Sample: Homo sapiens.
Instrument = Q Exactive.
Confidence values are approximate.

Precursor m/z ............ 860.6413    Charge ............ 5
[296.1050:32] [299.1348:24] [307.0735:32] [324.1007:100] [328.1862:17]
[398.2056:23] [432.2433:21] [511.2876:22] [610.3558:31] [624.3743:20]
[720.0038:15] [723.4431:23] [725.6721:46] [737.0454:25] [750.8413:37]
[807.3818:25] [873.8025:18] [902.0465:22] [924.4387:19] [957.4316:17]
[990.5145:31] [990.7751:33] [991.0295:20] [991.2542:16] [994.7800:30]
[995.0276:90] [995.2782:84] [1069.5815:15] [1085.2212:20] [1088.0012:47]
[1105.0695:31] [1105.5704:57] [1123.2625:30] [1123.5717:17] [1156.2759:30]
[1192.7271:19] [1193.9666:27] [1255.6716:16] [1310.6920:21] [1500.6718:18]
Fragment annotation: none made
Top hit: none found
Measured neutral mass: 4298.170 Da